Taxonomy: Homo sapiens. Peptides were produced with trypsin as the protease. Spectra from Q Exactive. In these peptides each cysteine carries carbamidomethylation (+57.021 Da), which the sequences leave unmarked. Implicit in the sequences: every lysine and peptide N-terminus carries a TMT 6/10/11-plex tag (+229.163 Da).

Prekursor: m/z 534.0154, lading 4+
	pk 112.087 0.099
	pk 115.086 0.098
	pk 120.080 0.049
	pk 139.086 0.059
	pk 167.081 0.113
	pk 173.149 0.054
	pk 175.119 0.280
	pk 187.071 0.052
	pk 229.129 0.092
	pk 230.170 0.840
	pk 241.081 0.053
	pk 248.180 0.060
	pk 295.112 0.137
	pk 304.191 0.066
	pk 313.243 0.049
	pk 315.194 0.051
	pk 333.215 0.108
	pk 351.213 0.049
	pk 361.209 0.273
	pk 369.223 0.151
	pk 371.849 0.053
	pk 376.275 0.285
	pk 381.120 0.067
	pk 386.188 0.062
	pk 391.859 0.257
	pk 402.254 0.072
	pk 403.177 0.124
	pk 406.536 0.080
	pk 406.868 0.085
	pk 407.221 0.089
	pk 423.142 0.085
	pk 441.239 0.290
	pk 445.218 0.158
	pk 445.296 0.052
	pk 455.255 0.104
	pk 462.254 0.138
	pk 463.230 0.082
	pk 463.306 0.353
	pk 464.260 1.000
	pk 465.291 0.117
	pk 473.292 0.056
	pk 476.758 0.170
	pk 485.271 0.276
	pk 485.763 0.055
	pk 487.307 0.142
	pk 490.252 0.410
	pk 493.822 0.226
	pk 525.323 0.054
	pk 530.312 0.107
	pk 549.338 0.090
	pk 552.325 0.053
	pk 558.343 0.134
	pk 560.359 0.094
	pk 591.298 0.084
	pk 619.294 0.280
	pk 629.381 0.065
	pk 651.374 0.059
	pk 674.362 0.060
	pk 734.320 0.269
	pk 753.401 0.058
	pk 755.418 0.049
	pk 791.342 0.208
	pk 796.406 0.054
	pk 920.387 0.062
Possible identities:
1) MEEDGEEKS[Phospho]PSK: 99%
Calculated mass: 2132.0317 Da; Bonds covered: 9 of 11; Species: Homo sapiens; Termini: one end was not made by the enzyme; Order not shown by the fragments: E7-S9
Fragment assignments: tag ion (230.170) | y4-H3PO4++ (315.194) | a1 (333.215) | b1 (361.209) | y1 (376.275) | y2-H2O (445.296) | a2 (462.254) | y2 (463.306) | b2 (490.252) | y5-H3PO4++ (493.822) | y6-H3PO4++ (558.343) | y3 (560.359) | a3 (591.298) | b3 (619.294) | y4-H3PO4 (629.381) | y8-H3PO4++ (651.374) | b4 (734.320) | b5 (791.342) | b6 (920.387)